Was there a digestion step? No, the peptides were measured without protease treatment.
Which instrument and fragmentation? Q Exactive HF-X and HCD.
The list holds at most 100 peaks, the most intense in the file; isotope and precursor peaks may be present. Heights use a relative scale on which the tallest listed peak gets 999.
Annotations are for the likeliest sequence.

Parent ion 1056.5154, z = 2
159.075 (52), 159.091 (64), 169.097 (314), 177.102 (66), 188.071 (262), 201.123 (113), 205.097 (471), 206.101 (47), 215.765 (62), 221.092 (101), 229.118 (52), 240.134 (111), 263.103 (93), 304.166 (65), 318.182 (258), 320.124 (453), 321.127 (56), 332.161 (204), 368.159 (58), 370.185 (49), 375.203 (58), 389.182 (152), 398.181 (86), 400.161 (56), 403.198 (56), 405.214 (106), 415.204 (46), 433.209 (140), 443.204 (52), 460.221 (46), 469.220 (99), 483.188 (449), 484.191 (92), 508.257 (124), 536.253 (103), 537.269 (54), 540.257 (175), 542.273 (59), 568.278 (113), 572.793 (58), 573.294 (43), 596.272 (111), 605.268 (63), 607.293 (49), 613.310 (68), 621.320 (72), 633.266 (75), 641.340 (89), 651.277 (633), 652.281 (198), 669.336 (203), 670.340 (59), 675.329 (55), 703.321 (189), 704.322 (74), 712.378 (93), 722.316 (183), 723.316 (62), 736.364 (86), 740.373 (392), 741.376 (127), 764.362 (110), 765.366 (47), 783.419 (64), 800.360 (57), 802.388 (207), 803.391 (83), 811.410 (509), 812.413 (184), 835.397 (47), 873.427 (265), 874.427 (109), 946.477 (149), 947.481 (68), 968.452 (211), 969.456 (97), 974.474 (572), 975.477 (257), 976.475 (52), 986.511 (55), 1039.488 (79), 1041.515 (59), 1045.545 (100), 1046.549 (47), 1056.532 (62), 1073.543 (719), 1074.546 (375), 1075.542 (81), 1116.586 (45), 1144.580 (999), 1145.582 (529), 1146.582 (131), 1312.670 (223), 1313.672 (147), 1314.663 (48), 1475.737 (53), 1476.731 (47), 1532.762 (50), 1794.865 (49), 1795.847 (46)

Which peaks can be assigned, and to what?
205.097 -> y1 | 318.182 -> y2 | 433.209 -> y3 | 800.360 -> y6 | 968.452 -> y8 | 1039.488 -> y9 | 159.075 -> b2 | 669.336 -> b6 | 740.373 -> b7 | 811.410 -> b8 | 974.474 -> b9 | 1073.543 -> b10 | 537.269 -> b10^2 | 1144.580 -> b11 | 572.793 -> b11^2 | 621.320 -> b12^2 | 1312.670 -> b13 | 1475.737 -> b14 | 1532.762 -> b15 | 1794.865 -> b17 | 641.340 -> a6 | 712.378 -> a7 | 783.419 -> a8 | 946.477 -> a9 | 1045.545 -> a10 | 1116.586 -> a11 | 169.097 -> internal AP | 201.123 -> internal DL-CO | 221.092 -> internal YG | 229.118 -> internal DL | 240.134 -> internal APA | 263.103 -> internal FD | 320.124 -> internal GFD | 332.161 -> internal PAY | 368.159 -> internal YGF | 389.182 -> internal PAYG | 398.181 -> internal PYH | 403.198 -> internal APAY | 405.214 -> internal AAYV | 443.204 -> internal YHAA | 469.220 -> internal PYHA | 483.188 -> internal YGFD | 536.253 -> internal PAYGF | 540.257 -> internal PYHAA | 651.277 -> internal PAYGFD | 703.321 -> internal PYHAAY | 159.091 -> imm(W) | 206.101 -> y1 13C | 321.127 -> internal GFD 13C | 484.191 -> internal YGFD 13C | 573.294 -> b11^2 13C | 652.281 -> internal PAYGFD 13C | 670.340 -> b6 13C | 704.322 -> internal PYHAAY 13C | 741.376 -> b7 13C | 812.413 -> b8 13C | 947.481 -> a9 13C | 969.456 -> y8 13C | 975.477 -> b9 13C | 976.475 -> b9 13C2 | 1046.549 -> a10 13C | 1074.546 -> b10 13C | 1075.542 -> b10 13C2 | 1145.582 -> b11 13C | 1146.582 -> b11 13C2 | 1313.672 -> b13 13C | 1476.731 -> b14 13C

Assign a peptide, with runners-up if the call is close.
- SALPYHAAYVAPAYGFDLW 0.99

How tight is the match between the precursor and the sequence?
Calculated m/z 1056.5149 implies an error of +0.5 ppm.

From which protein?
Uncharacterized protein (HERILL_LOCUS4050, A0A7R8UHV2), residues 54 to 72.